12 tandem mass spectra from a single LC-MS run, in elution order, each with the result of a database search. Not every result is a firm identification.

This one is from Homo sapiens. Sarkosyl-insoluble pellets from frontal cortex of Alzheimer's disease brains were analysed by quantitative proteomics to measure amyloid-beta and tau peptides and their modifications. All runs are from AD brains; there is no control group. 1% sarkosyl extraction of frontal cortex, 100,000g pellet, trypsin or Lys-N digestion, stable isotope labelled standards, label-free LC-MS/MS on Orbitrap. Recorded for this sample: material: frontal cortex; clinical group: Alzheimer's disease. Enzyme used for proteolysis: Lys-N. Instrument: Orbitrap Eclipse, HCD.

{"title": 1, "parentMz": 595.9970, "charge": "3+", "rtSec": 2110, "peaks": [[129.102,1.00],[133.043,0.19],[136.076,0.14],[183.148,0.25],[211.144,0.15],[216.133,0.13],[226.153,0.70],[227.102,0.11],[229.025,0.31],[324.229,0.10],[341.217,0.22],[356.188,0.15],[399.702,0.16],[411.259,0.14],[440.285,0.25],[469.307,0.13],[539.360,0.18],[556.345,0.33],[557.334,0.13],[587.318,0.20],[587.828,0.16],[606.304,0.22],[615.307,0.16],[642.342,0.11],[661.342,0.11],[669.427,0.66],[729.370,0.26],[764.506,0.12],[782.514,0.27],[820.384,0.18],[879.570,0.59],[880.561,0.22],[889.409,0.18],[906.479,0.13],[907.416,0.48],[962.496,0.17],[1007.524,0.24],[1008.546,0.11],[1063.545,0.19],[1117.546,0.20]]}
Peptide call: KELTSTC[Carbamidomethyl]SPIISKPKP
Probability correct: 90%
Runners-up: nothing close
Monoisotopic mass: 1784.9706 Da
Mass error: -0.8 ppm
Share of listed intensity explained: 50%
Bond coverage: 7 of 15
Order taken from the database: K1-C7, P14-P16
Fragment matches: 133.043 is C(cam) immonium, 226.153 is y2-H2O, 324.229 is int. PII, 341.217 is y3, 411.259 is int. SPII, 440.285 is y8++, 469.307 is y4, 556.345 is y5, 642.342 is b6-H2O, 669.427 is y6, 764.506 is y7-H2O, 782.514 is y7, 820.384 is b7, 879.570 is y8, 889.409 is b8-H2O, 907.416 is b8, 1117.546 is b10

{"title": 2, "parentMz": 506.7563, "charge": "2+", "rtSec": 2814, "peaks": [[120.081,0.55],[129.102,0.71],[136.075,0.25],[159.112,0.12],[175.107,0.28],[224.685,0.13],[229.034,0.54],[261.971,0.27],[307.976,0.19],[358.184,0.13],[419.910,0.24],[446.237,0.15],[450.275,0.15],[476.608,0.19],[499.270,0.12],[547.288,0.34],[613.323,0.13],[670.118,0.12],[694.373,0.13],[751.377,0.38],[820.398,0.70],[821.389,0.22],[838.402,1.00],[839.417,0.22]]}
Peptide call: KPSYAFGSVG
Probability correct: 90%
Runners-up: nothing close
Monoisotopic mass: 1011.5025 Da
Mass error: -4.4 ppm
Share of listed intensity explained: 51%
Bond coverage: 3 of 9
Order taken from the database: K1-A5, F6-G7, V9-G10
Fragment matches: 120.081 is F immonium, 136.075 is Y immonium, 175.107 is y2, 547.288 is b5, 751.377 is b7, 820.398 is b8-H2O, 821.389 is b8-NH3, 838.402 is b8

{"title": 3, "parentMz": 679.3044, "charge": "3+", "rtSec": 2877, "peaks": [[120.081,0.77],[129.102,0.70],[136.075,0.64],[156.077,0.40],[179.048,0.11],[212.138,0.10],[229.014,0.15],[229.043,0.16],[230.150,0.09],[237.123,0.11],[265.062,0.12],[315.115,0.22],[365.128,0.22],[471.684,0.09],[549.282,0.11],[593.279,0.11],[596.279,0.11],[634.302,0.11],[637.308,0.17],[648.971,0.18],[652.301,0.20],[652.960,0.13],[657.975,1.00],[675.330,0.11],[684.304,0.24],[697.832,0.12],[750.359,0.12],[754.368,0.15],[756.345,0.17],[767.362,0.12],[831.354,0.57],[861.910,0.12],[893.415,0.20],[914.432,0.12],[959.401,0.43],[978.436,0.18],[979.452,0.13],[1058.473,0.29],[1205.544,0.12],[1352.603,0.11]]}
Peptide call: KM[Oxidation]SSYAFFVQTC[Carbamidomethyl]REEH
Probability correct: 90%
Runners-up: nothing close
Monoisotopic mass: 2034.8928 Da
Mass error: -0.7 ppm
Share of listed intensity explained: 53%
Bond coverage: 6 of 15
Order taken from the database: K1-A6, T11-E15
Fragment matches: 120.081 is F immonium, 136.075 is Y immonium, 156.077 is y1, 212.138 is b2-CH4SO, 471.684 is y7-NH3++, 657.975 is parent-CH4SO+++, 684.304 is b6, 831.354 is b7, 959.401 is y7, 978.436 is b8, 1058.473 is y8, 1205.544 is b10, 1352.603 is y10

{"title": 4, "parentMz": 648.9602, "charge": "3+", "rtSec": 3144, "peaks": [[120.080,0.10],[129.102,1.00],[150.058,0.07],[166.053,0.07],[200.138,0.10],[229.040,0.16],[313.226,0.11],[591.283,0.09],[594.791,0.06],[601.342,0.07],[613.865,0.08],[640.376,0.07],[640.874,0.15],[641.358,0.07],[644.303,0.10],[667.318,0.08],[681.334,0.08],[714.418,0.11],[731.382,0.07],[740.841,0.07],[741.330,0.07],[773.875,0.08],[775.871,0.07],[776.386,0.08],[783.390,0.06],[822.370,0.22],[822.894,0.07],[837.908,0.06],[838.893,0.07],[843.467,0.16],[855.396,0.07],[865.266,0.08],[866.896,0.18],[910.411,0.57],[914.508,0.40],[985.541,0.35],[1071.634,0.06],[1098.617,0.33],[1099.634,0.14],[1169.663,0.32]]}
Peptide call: KLAEQAERYDEM[Oxidation]VESM
Probability correct: 90%
Runners-up: nothing close
Monoisotopic mass: 1943.8605 Da
Mass error: -0.9 ppm
Share of listed intensity explained: 6%
Bond coverage: 5 of 15
Order taken from the database: K1-A3, E4-A6, E7-E11, V13-S15
Fragment matches: 150.058 is y1, 313.226 is b3, 641.358 is b6, 667.318 is b11++, 740.841 is b12++
Probable co-eluting peptide: KALAAELNQLRA (2+, m/z 649.38): 200.138 is b2, 601.342 is y5, 843.467 is y7, 914.508 is y8, 985.541 is y9, 1169.663 is y11

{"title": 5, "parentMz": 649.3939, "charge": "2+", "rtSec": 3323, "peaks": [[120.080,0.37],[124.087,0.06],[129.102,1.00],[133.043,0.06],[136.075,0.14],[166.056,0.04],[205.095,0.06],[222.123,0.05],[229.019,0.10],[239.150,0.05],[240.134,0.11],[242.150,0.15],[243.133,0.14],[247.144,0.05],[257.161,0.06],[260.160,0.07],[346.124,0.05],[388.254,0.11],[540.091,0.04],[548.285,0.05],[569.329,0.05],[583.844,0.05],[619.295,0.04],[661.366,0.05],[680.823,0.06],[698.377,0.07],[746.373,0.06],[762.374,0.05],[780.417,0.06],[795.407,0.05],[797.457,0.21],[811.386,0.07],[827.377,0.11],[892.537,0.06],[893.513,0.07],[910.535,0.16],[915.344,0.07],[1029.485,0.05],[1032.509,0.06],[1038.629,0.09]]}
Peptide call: KQQALEVIKQL
Probability correct: 99%
Runners-up: nothing close
Monoisotopic mass: 1296.7765 Da
Mass error: -2.5 ppm
Share of listed intensity explained: 34%
Bond coverage: 6 of 10
Order taken from the database: K1-Q2, Q3-E6
Fragment matches: 239.150 is b2-H2O, 240.134 is b2-NH3, 242.150 is y2-H2O, 243.133 is y2-NH3, 257.161 is b2, 260.160 is y2, 388.254 is y3, 583.844 is b10++, 698.377 is b6, 780.417 is b7-NH3, 797.457 is b7, 892.537 is b8-H2O, 893.513 is b8-NH3, 910.535 is b8, 1038.629 is b9

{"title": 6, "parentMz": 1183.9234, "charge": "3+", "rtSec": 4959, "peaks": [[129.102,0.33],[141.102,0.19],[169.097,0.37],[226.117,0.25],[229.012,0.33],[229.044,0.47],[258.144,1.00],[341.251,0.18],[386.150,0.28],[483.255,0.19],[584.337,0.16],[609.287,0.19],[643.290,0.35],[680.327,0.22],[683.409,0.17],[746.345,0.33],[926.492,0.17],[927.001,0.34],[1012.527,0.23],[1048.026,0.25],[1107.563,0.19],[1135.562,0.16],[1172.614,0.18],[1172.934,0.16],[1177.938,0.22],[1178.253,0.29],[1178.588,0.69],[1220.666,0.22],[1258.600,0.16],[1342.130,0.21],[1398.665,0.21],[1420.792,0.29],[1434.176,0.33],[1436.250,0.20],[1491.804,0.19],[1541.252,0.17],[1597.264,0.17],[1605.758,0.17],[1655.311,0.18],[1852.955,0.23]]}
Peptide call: KLVQDVANNTNEEAGDGTTTATVLARSIAKEGFE
Probability correct: 90%
Runners-up: nothing close
Monoisotopic mass: 3548.7594 Da
Mass error: -3.1 ppm
Share of listed intensity explained: 46%
Bond coverage: 14 of 33
Order taken from the database: K1-V3, N8-E13, G15-D16, G17-T20, T22-V23, A25-I28, K30-E34
Fragment matches: 341.251 is b3, 483.255 is b9-NH3++, 584.337 is b5, 609.287 is y5, 680.327 is y6, 683.409 is b6, 926.492 is y18++, 927.001 is y18++ iso1, 1012.527 is y20++, 1048.026 is y21++, 1107.563 is y10, 1177.938 is parent-H2O+++, 1178.253 is parent-NH3+++, 1178.588 is parent-NH3+++ iso1, 1220.666 is y11, 1398.665 is y27++, 1420.792 is y13, 1434.176 is y28++, 1491.804 is y14, 1541.252 is y30++

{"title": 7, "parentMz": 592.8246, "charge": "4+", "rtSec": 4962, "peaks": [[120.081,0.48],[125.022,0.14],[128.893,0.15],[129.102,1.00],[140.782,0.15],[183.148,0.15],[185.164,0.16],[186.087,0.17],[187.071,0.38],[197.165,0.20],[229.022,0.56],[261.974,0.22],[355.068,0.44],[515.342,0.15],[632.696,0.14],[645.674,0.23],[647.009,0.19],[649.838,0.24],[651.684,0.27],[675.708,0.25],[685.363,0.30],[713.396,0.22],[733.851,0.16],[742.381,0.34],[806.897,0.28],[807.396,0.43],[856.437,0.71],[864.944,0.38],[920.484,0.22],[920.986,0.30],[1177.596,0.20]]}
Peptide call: KQTLENERGELANEVKVLLQG
Probability correct: 90%
Runners-up: nothing close
Monoisotopic mass: 2367.2758 Da
Mass error: -2.7 ppm
Share of listed intensity explained: 46%
Bond coverage: 7 of 20
Order taken from the database: K1-L11, L18-G21
Fragment matches: 120.081 is b2-H2O++, 186.087 is y2-H2O, 187.071 is y2-NH3, 647.009 is b17+++, 649.838 is b11++, 685.363 is b12++, 733.851 is b13-NH3++, 742.381 is b13++, 806.897 is b14++, 807.396 is b14++ iso1, 856.437 is b15++, 920.484 is b16++, 920.986 is b16++ iso1

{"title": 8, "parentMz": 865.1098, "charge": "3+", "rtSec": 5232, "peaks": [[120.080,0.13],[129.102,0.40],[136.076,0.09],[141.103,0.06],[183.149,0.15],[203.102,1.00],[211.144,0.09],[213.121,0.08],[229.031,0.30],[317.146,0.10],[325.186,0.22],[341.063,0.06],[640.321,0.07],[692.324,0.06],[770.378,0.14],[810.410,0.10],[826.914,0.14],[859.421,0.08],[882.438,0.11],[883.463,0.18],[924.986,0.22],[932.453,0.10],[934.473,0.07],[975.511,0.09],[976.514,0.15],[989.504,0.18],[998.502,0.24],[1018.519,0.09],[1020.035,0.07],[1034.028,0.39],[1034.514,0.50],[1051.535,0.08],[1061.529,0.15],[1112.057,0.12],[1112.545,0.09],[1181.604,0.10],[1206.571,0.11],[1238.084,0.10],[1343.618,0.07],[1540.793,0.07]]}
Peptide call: KDQLQTFSEEHPVLLTEAPLNPS
Probability correct: 90%
Runners-up: nothing close
Monoisotopic mass: 2592.3071 Da
Mass error: +0.2 ppm
Share of listed intensity explained: 54%
Bond coverage: 9 of 22
Order taken from the database: K1-E10, P12-V13, T16-E17, P19-L20, P22-S23
Fragment matches: 120.080 is F immonium, 183.149 is int. PL-CO, 203.102 is y2, 211.144 is int. PL, 317.146 is y3, 325.186 is int. PLN, 770.378 is b13++, 810.410 is y8-H2O, 826.914 is b14++, 859.421 is parent-NH3+++, 883.463 is b15++, 924.986 is b16-H2O++, 989.504 is b17-H2O++, 998.502 is b17++, 1034.028 is b18++, 1206.571 is b10, 1343.618 is b11

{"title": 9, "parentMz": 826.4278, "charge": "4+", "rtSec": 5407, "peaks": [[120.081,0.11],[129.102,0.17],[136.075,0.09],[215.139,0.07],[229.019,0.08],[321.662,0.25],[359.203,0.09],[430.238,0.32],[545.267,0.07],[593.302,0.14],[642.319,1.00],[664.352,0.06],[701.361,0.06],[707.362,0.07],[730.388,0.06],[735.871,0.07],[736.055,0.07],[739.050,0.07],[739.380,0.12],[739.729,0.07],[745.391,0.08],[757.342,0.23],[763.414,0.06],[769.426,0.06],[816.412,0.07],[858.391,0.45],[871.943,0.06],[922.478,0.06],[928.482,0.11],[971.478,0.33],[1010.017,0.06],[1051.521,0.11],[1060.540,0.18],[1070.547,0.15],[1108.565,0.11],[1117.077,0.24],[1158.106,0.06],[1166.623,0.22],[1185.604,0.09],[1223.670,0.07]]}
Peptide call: KNRPTSISWDGLDSGKLYTLVLTDPDAPSR
Probability correct: 90%
Runners-up: nothing close
Monoisotopic mass: 3301.6943 Da
Mass error: -3.7 ppm
Share of listed intensity explained: 78%
Bond coverage: 14 of 29
Order taken from the database: K1-D10, G11-D13, S14-K16, P28-R30
Fragment matches: 136.075 is Y immonium, 215.139 is int. TL, 321.662 is y6++, 359.203 is y3, 430.238 is y4, 545.267 is y5, 593.302 is b10++, 642.319 is y6, 707.362 is b19+++, 735.871 is b13++, 757.342 is y7, 858.391 is y8, 871.943 is b16++, 928.482 is b17++, 971.478 is y9, 1010.017 is b18++, 1051.521 is b19-H2O++, 1060.540 is b19++, 1070.547 is y10, 1108.565 is b20-NH3++, 1117.077 is b20++, 1158.106 is b21-NH3++, 1166.623 is b21++, 1185.604 is b10

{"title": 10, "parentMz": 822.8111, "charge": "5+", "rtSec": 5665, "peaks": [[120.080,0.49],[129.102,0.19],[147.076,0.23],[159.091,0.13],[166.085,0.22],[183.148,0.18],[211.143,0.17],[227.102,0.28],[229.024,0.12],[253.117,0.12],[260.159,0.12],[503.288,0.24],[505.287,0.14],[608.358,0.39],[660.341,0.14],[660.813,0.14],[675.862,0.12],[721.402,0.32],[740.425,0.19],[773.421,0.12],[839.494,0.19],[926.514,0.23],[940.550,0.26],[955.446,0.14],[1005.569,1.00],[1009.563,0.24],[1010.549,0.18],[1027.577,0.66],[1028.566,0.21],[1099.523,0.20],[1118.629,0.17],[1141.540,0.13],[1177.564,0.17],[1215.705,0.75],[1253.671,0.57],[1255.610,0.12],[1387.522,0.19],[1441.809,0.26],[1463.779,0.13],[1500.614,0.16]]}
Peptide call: KKTDDVEAMSSQPALALDERKLGDVSPTQIDVSQFGSF
Probability correct: 60%
Runners-up: anything else (40%)
Fragment matches: 120.080 is F immonium, 129.102 is b2++, 166.085 is y1, 253.117 is y2, 660.813 is b12++
Probable co-eluting peptide: KIAAAGLDVTSPEPLPTNHPLLTL (3+, m/z 823.46): 740.425 is b8, 839.494 is b9, 940.550 is b10, 1005.569 is y9, 1027.577 is b11, 1215.705 is y11, 1253.671 is b13, 1441.809 is y13

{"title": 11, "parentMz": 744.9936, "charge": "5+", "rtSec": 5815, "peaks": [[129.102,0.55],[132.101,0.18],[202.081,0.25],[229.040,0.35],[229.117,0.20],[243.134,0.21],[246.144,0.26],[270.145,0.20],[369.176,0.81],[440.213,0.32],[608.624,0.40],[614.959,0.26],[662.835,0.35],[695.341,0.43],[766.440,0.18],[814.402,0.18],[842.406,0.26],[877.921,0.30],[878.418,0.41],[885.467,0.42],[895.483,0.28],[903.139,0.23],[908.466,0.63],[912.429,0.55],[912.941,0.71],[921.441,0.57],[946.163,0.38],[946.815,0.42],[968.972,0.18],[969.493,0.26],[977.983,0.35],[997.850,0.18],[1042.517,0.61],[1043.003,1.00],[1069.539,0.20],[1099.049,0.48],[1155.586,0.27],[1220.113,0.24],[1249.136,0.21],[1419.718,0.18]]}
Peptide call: KWNTEDKVSHVSTGGGASLELLEGKVLPGVDALSNI
Probability correct: 90%
Runners-up: nothing close
Monoisotopic mass: 3719.9370 Da
Mass error: -1.4 ppm
Share of listed intensity explained: 56%
Bond coverage: 13 of 35
Order taken from the database: K1-V11, S12-G16, G24-V26, P28-S34
Fragment matches: 132.101 is y1, 202.081 is int. SN, 229.117 is y2-NH3, 243.134 is int. LE, 246.144 is y2, 369.176 is int. PGVD, 440.213 is int. PGVDA, 662.835 is b11++, 695.341 is b20+++, 842.406 is b16++, 877.921 is b17++, 878.418 is b17++ iso1, 885.467 is y9, 908.466 is b26+++, 912.429 is b18-H2O++, 921.441 is b18++, 946.163 is b27+++, 968.972 is b19-H2O++, 977.983 is b19++, 1099.049 is b21++, 1155.586 is b22++, 1220.113 is b23++

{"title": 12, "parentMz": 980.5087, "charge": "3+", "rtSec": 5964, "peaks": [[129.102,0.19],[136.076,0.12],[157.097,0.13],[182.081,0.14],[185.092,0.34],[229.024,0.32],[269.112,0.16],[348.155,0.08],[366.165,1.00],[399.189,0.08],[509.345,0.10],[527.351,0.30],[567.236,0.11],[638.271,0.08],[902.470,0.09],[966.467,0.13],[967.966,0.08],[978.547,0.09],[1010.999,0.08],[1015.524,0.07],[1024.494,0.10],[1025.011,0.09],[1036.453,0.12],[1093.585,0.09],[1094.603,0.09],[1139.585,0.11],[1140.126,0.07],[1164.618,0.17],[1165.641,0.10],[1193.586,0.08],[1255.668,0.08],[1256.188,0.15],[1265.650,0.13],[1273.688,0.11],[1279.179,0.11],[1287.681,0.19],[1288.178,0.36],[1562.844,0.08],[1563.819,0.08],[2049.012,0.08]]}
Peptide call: KILATPPQEDAPSVDIANIRM[Oxidation]PSLPSY
Probability correct: 90%
Runners-up: nothing close
Monoisotopic mass: 2938.5110 Da
Mass error: -2.3 ppm
Share of listed intensity explained: 64%
Bond coverage: 9 of 26
Order taken from the database: K1-T5, P6-E9, P12-A17, N18-I19, R20-L24
Fragment matches: 136.076 is Y immonium, 157.097 is int. PS-CO, 182.081 is y1, 185.092 is int. PS, 269.112 is y2, 348.155 is y3-H2O, 366.165 is y3, 399.189 is int. PSVD, 509.345 is b5-H2O, 527.351 is b5, 567.236 is int. PPQED, 902.470 is y8-CH4SO, 966.467 is y8, 978.547 is b9, 1093.585 is b10, 1164.618 is b11, 1193.586 is y10, 1279.179 is b24-NH3++, 1287.681 is b24++, 1288.178 is b24++ iso1